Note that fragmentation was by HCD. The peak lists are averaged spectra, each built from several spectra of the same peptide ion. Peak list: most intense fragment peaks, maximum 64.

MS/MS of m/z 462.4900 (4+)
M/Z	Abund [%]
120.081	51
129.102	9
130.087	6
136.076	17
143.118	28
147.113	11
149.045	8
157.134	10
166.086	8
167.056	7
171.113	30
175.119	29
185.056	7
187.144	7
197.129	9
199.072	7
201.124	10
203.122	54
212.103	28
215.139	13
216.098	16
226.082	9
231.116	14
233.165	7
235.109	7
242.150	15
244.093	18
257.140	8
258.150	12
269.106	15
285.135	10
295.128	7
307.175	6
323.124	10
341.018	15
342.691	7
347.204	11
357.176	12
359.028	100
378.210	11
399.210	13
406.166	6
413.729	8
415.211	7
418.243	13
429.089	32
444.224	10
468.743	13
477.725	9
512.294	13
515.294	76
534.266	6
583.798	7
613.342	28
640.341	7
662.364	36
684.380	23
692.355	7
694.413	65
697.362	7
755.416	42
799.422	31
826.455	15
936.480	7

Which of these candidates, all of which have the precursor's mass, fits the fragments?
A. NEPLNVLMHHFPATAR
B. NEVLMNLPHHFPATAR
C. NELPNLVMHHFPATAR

Option C. Matched b and y ions by option: 13 for A, 10 for B and 15 for C.

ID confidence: almost certain
Marked peaks: 120.081 -> Imm-F, 175.119 -> y1, 216.098 -> a2, 226.082 -> b2-H2O, 244.093 -> b2, 258.150 -> y5++, 347.204 -> y3, 357.176 -> b3, 406.166 -> int MHH, 418.243 -> y4, 468.743 -> y8++, 515.294 -> y5, 534.266 -> y9++, 583.798 -> y10++, 640.341 -> y11++, 662.364 -> y6, 692.355 -> int PNLVMH, 697.362 -> y12++, 799.422 -> y7, 936.480 -> y8